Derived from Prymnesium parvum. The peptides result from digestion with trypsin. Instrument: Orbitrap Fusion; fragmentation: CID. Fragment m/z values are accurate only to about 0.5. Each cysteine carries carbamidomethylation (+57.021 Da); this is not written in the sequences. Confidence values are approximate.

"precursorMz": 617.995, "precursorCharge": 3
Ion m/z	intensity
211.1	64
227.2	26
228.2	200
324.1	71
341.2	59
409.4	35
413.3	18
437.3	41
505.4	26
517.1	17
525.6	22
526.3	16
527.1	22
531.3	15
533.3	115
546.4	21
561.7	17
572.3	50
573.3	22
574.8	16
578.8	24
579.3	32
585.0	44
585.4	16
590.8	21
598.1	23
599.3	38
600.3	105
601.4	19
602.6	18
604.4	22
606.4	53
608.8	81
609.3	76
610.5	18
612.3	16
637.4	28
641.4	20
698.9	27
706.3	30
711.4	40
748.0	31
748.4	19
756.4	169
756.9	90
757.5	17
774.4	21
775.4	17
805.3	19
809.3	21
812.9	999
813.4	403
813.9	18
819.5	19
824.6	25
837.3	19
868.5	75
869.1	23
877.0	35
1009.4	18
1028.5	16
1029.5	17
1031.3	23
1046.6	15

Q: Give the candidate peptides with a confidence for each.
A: {"VQLDDTEQVILAHVSGK": "high"}

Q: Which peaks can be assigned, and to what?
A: y7 at 711.4; y8 +I at 824.6; y11(2+) +EQV at 590.8; y12(2+) +T at 641.4; y13(2+) +D at 698.9; y14(2+) +D at 756.4; y15(2+) +L at 812.9; y16(2+) +Q at 877.0; b2 +VQ at 228.2; b3 +L at 341.2; b2-17 at 211.1; b3-17 at 324.1

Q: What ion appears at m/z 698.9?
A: m/z 698.9 represents y13(2+), namely the last 13 residues (DTEQVILAHVSGK), charge 2+.

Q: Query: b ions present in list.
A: b2 and b3.

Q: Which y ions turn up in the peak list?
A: y7, y8, y11, y12, y13, y14, y15 and y16.